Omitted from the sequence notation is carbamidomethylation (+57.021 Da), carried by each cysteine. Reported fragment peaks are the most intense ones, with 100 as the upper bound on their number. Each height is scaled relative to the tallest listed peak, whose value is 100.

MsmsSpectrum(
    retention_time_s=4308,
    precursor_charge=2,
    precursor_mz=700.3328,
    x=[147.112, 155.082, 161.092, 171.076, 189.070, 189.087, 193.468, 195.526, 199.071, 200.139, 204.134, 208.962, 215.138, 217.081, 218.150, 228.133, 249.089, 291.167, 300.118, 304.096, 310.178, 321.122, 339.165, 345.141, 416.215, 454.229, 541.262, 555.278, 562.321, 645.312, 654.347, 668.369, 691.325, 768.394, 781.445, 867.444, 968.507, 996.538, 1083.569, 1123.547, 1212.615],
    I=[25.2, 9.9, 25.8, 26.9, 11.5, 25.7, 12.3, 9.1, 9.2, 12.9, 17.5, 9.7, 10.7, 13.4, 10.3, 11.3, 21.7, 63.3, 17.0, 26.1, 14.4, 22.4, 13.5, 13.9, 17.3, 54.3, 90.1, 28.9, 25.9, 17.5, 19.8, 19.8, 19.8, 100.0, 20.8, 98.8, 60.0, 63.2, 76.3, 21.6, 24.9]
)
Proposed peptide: MGDQTVNISYSGK
Certainty: very strong
Could also be: none in contention
Intensity explained: 44% | Bonds covered: 10 of 12 | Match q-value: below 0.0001 | From protein: Phosphate-specific transport system accessory protein PhoU (B9G79_13525, A0A1Z3NAQ3) | Protein's organism: Bdellovibrio bacteriovorus | Order not shown by the fragments: M1-G2, T5-V6
Peak identities: 768.394 (y7); 541.262 (y5); 291.167 (y3); 968.507 (y9); 454.229 (y4); 304.096 (b3); 147.112 (y1); 654.347 (y6); 691.325 (precursor-H2O++); 204.134 (y2); 345.141 (int DQT); 200.139 (int NI-CO); 189.070 (b2); 228.133 (int NI)
Looks chimeric with: TSESGGTLISSAYK/2 at m/z 700.85, with 189.087 (b2); 310.178 (y2); 555.278 (y5); 781.445 (y7); 996.538 (y10); 1083.569 (y11); 1212.615 (y12)

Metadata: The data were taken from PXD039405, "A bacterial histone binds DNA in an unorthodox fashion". The sample: organism: Bdellovibrio bacteriovorus; material: cells; extract: whole cell extract; method: Q Exactive, HCD, 120 min gradient. The digesting enzyme was trypsin. Fragmentation = HCD.